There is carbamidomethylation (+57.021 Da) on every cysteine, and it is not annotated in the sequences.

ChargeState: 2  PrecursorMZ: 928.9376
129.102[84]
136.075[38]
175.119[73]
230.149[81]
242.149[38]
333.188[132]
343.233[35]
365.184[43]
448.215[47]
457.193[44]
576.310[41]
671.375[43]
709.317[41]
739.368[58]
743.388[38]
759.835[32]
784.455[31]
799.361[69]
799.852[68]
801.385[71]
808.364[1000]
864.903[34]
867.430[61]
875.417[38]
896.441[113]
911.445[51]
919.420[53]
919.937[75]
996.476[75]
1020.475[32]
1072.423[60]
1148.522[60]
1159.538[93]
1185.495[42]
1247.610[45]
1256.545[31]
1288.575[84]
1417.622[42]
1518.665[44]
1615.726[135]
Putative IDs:
1. AGIPTEEYEQYKDGTR (prob. 0.99)
Modified residues: none | Cleavages seen: 13 of 15
Assigned peaks:
m/z 808.364: y13++
m/z 1615.726: y13
m/z 333.188: y3
m/z 1159.538: y9
m/z 1288.575: y10
m/z 919.937: precursor-H2O++
m/z 996.476: y8
m/z 175.119: y1
m/z 799.361: y13-H2O++
m/z 799.852: y13-NH3++
m/z 867.430: y7
m/z 739.368: y6
m/z 448.215: y4
m/z 457.193: int PTEE
m/z 1518.665: y12
m/z 1417.622: y11
m/z 709.317: y11++
m/z 576.310: y5
m/z 242.149: b3
m/z 136.075: Imm-Y
m/z 864.903: y14++
m/z 759.835: y12++

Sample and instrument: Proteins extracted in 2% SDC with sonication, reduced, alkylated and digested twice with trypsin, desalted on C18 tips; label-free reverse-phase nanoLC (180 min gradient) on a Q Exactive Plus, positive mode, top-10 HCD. Experimental condition: organism: Synechococcus; treatment: cyanophage infection. The proteins were cleaved with trypsin. Fragmentation technique: HCD.